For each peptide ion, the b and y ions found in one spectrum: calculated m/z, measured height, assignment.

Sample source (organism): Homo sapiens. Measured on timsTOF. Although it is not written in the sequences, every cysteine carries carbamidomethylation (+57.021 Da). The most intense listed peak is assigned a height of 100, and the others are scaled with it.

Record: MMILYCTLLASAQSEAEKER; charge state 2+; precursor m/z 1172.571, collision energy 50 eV
489.256=100 b4 / 1026.482=92 b8 / 913.398=76 b7 / 1205.576=62 y11 / 1134.539=56 y10 / 1297.635=52 b11 / 632.336=43 y5 / 1431.744=35 y13 /
1318.660=32 y12 / 976.469=29 y8

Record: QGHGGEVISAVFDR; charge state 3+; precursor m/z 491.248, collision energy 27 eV
389.696=100 b8^2 / 468.730=92 b10^2 / 575.299=80 y11^2 / 518.265=44 b11^2 / 694.352=38 y6 / 665.300=38 b7 / 778.384=33 b8 / 1035.522=23 b11 /
649.312=15 b13^2

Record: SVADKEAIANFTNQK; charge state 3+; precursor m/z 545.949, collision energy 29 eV
822.410=100 y7 / 637.330=95 y5 / 725.370=93 y13^2 / 701.346=77 b7 / 751.373=68 y6 / 814.430=63 b8 / 935.495=53 y8 / 389.214=48 y3 /
999.511=46 b10 / 885.468=42 b9 / 1006.532=31 y9

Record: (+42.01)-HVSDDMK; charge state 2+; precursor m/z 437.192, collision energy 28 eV
596.231=100 b5 / 694.308=81 y6 / 481.204=57 b4 / 278.153=34 y2 / 279.145=29 b2 / 727.272=27 b6 / 508.207=25 y4 / 595.239=24 y5 /
393.180=22 y3

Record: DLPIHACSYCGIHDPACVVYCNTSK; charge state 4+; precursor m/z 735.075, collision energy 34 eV
984.414=100 b17^2 / 1033.948=77 b18^2 / 1083.482=62 b19^2 / 449.235=59 y4 / 1165.014=52 b20^2 / 386.668=50 y6^2 / 694.310=47 b12^2 / 970.466=47 y8 /
335.193=42 y3 / 871.398=42 y7 / 647.351=40 b6 / 609.266=38 y5 / 940.908=36 y16^2 / 904.398=35 b16^2 / 868.880=33 b15^2 / 649.797=32 y11^2 /
707.310=31 y12^2 / 436.203=31 y7^2 / 1065.956=31 y18^2 / 1130.497=28 y9 / 772.329=26 y6 / 820.353=23 b14^2 / 576.314=20 b5 / 1524.672=17 b13 /
609.258=15 b10^2 / 1298.587=13 y11

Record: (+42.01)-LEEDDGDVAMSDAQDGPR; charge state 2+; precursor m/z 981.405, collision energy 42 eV
329.193=100 y3 / 1319.494=90 b12 / 758.343=65 y7 / 1146.521=50 y11 / 572.279=39 y5 / 643.316=32 y6 / 285.145=17 b2

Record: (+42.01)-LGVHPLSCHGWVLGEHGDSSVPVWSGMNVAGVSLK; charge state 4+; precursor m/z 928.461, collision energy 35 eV
574.356=100 y6 / 722.884=90 y14^2 / 787.467=67 y8 / 1232.097=67 b23^2 / 749.885=60 b13^2 / 693.343=55 b12^2 / 531.784=49 y11^2 / 459.758=47 y9^2 /
624.824=45 y12^2 / 1134.037=43 b21^2 / 449.251=43 b4 / 488.268=41 y10^2 / 1084.503=41 b20^2 / 772.419=40 y15^2 / 1062.561=40 y11 / 1248.641=37 y12 /
975.529=36 y10 / 446.297=35 y4 / 522.258=34 b9^2 / 347.229=29 y3 / 859.451=25 y17^2 / 673.424=25 y7 / 918.508=18 y9 / 503.319=17 y5 /
1444.762=14 y14

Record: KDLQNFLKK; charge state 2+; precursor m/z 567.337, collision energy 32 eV
859.467=100 b7 / 1005.573=100 y8 / 987.562=75 b8 / 649.403=59 y5 / 890.546=56 y7 / 535.360=47 y4 / 388.292=44 y3 / 485.272=43 b4 /
746.383=43 b6 / 777.462=35 y6 / 357.213=32 b3 / 599.315=32 b5 / 244.129=32 b2 / 275.208=29 y2

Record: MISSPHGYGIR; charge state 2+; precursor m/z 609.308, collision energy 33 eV
508.288=100 y4 / 702.368=98 y6 / 419.196=83 b4 / 799.421=69 y7 / 653.308=63 b6 / 565.309=60 y5 / 1043.498=59 b10 / 345.224=55 y3 /
973.485=50 y9 / 873.392=48 b8 / 886.453=35 y8 / 1086.569=29 y10

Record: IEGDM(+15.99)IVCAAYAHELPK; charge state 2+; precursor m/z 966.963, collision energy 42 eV
928.489=100 y8 / 774.370=98 b7 / 562.218=96 b5 / 1159.556=84 y10 / 934.401=74 b8 / 675.302=54 b6

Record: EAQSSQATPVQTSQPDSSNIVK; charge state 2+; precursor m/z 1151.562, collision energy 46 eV
631.268=100 b6 / 647.372=84 y6 / 987.511=73 y9 / 1499.770=73 y14 / 1127.533=49 b11 / 702.305=46 b7 / 803.353=46 b8 / 560.340=39 y5 /
1443.671=35 b14 / 1074.543=34 y10 / 473.308=34 y4 / 1228.580=31 b12 / 1315.612=26 b13 / 859.452=23 y8 / 1303.649=17 y12

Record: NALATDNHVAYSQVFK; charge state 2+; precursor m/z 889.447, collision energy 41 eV
700.326=100 b7 / 294.181=73 y2 / 1479.723=51 y13 / 837.385=36 b8 / 771.404=33 y6